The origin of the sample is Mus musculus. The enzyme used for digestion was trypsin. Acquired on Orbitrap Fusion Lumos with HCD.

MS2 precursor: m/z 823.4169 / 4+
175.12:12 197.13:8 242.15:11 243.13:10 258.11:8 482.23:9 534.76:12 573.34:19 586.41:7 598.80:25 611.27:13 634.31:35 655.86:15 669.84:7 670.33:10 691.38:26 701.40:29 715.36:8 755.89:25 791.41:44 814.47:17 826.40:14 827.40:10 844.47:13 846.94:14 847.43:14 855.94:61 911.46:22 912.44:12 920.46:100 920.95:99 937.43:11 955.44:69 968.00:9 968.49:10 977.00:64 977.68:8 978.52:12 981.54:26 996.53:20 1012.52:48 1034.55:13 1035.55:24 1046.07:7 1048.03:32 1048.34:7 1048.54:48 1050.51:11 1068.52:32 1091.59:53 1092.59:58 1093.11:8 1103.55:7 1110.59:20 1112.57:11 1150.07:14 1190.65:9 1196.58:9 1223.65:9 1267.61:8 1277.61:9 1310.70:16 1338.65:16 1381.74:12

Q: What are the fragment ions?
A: 175.12 = y(1) | 586.41 = y(5) | 981.54 = y(8) | 1110.59 = y(9) | 1223.65 = y(10) | 1310.70 = y(11) | 655.86 = y(11)^2 | 1381.74 = y(12) | 691.38 = y(12)^2 | 755.89 = y(13)^2 | 791.41 = y(14)^2 | 855.94 = y(15)^2 | 920.46 = y(16)^2 | 977.00 = y(17)^2 | 1012.52 = y(18)^2 | 1048.03 = y(19)^2 | 482.23 = b(4) | 611.27 = b(5) | 826.40 = b(7) | 955.44 = b(8) | 1068.52 = b(9) | 534.76 = b(9)^2 | 1196.58 = b(10) | 598.80 = b(10)^2 | 1267.61 = b(11) | 634.31 = b(11)^2 | 1338.65 = b(12) | 669.84 = b(12)^2 | 1092.59 = y(9)-H2O | 846.94 = y(15)-H2O^2 | 847.43 = y(15)-NH3^2 | 911.46 = y(16)-H2O^2 | 968.00 = y(17)-H2O^2 | 968.49 = y(17)-NH3^2 | 1103.55 = y(20)-NH3^2 | 937.43 = b(8)-H2O | 1050.51 = b(9)-H2O | 197.13 = a(2) | 242.15 = LQ internal | 243.13 = IE internal | 258.11 = EQ internal | 670.33 = b(12)^2+i

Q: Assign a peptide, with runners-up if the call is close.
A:
1. [Gln->pyro-Glu]-QIEQEKSELQAALEEAEASLEHEEGKILR [almost certain]
Likely co-fragmented peptide: APNDFNLKDFNVGGYIQAVLDR [z=3] - 573.34 = y(5) | 701.40 = y(6) | 814.47 = y(7) | 1091.59 = y(10) | 1190.65 = y(11)